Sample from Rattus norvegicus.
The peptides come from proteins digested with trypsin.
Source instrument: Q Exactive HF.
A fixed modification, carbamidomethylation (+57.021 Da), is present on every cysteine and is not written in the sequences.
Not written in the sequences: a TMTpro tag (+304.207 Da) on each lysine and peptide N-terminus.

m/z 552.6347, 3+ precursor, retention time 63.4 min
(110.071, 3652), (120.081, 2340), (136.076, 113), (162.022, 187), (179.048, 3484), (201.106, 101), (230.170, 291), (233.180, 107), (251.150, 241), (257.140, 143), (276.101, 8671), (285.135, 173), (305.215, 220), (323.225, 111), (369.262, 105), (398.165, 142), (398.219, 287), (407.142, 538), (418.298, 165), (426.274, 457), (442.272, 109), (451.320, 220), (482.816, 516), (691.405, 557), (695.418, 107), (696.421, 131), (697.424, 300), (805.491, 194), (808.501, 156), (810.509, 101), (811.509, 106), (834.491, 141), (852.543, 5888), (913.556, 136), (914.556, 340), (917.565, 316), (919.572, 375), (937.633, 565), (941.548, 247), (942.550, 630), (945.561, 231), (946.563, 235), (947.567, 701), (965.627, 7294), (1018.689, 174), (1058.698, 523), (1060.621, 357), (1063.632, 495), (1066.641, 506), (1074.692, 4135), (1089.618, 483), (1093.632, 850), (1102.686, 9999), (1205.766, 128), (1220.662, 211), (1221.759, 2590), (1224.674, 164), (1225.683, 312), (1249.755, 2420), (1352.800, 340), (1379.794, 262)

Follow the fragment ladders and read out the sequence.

For precursor m/z 552.6347 and charge 3+: neutral mass 1654.882 Da.

y series (read from the C-terminus; start 19.018, water plus a proton):
y1 179.048: +160.030 = C(+57.02)
y2 276.101: +97.053 = P
y3 407.142: +131.041 = M
Intact peptide (MH+) less the final y ion: 1248.75 = a stretch that the mass alone does not identify

b series (read from the N-terminus; start 1.007, a proton):
b2 852.543: +851.536 = tentatively D + K(+304.21), after taking off the terminal +304.21, order unknown
b3 965.627: +113.084 = L/I
b4 1102.686: +137.059 = H
b5 1249.755: +147.069 = F
Remainder from the last b ion to MH+ minus water: 388.12 = a stretch that the mass alone does not identify

Combined: (851.536 Da)LHFMPC. These steps give only the mass of each gap. Any L could be I.

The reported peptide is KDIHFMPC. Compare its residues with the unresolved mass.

[+304.2071]-K[+304.2071]D accounts for the 851.536 gap (calc. 851.536).
Peptide mass: 1654.882 Da (calculated).

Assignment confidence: confident
Matched peaks:
ion	m/z
y1	179.048
y2	276.101
y3	407.142
b1++	369.262
b2	852.543
b3	965.627
b4	1102.686
b5	1249.755
a3	937.633
a4	1074.692
a5	1221.759
int IH	251.150
int HF-CO	257.140
int HF	285.135
int IHF	398.219
imm. H	110.071
imm. F	120.081
intact tag	305.215